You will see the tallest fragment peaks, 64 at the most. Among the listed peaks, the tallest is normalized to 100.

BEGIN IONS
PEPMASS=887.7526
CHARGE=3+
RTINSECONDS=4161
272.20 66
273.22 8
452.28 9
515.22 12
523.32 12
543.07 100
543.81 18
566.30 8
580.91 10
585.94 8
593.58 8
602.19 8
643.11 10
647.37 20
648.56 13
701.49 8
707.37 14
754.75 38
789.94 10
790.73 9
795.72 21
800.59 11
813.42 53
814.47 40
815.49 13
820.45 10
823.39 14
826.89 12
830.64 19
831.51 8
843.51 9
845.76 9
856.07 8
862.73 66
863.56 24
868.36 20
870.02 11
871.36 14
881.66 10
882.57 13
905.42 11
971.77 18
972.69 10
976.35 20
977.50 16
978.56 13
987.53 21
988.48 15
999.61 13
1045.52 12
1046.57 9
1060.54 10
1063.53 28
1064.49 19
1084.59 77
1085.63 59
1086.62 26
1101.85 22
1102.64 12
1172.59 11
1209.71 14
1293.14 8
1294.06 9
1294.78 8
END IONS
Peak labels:
ion	m/z
y2	272.20
b5	452.28
b6	523.32
y10++	543.07
b7-H2O	602.19
y5	647.37
b8	707.37
y17++	843.51
b10	905.42
y9	987.53
y9 isotope	988.48
b12-H2O	1045.52
b12-H2O isotope	1046.57
b12	1063.53
b12 isotope	1064.49
y10	1084.59
y10 isotope	1085.63
Candidate peptides:
* PGPAEAPSPTASPSGDASPPATAPYDPR: 0.90
Error: +0.2 ppm | Matched intensity: 39% | Bonds covered: 10 of 27 | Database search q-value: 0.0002 | From protein: Zinc finger CCCH domain-containing protein 4 (ZC3H4, Q9UPT8) | Residues: 1097-1124

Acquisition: The sample was obtained from Homo sapiens. Conditions of this sample: strain: HEK293 Flp-In T-REx; material: centrosome-nucleus complexes; extract: streptavidin pull-down (BioID). Enzyme used for proteolysis: trypsin. Acquisition: CID on Orbitrap Fusion. Fragment m/z values are accurate only to about 0.5.